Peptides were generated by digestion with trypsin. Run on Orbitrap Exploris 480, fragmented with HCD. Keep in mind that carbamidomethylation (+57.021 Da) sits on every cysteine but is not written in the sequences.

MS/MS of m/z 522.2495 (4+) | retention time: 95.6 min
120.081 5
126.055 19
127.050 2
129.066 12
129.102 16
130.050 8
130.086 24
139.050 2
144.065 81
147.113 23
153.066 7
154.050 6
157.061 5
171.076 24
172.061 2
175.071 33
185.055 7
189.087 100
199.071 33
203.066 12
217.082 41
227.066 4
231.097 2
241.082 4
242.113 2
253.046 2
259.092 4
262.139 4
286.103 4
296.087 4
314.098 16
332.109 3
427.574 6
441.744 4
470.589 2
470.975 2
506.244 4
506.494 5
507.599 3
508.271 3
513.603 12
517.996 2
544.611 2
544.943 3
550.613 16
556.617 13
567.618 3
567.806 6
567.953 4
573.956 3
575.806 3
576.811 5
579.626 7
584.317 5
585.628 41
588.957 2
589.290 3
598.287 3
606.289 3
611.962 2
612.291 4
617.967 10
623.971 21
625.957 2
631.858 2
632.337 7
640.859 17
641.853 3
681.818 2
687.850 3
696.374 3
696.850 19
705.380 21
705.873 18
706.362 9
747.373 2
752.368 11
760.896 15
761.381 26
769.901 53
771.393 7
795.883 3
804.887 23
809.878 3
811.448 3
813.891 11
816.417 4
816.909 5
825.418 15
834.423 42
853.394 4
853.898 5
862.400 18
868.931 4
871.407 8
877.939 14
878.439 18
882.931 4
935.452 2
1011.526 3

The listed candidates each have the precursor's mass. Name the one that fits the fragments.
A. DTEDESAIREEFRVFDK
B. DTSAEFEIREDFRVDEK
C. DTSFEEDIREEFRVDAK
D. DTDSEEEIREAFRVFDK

The peptide is DTDSEEEIREAFRVFDK (D). Matched b and y ion counts: 9 for A, 4 for B, 5 for C and 21 for D.

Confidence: 0.99
Marked peaks: imm(F) = 120.081; y1-H2O = 129.102; y1-NH3 = 130.086; y1 = 147.113; DS-CO internal = 175.071; DS-H2O internal = 185.055; a2 = 189.087; b2-H2O = 199.071; DS internal = 203.066; b2 = 217.082; EE-CO internal = 231.097; EE-H2O internal = 241.082; EE internal = 259.092; y2 = 262.139; b3-H2O = 314.098; b3 = 332.109; y10+++ = 427.574; y7++ = 441.744; y11+++ = 470.589; y4 = 508.271; y12+++ = 513.603; precursor-NH3++++ = 517.996; y13+++ = 556.617; y9-NH3++ = 575.806; y9++ = 584.317; y14+++ = 585.628; y15+++ = 623.971; y10-H2O++ = 631.858; y10++ = 640.859; y11-H2O++ = 696.374; y11++ = 705.380; y12-H2O++ = 760.896; y12-NH3++ = 761.381; y12++ = 769.901; y6 = 811.448; y13-H2O++ = 825.418; y13++ = 834.423; y14-H2O++ = 868.931; y14++ = 877.939; y14++ isotope = 878.439; y15++ = 935.452; y8 = 1011.526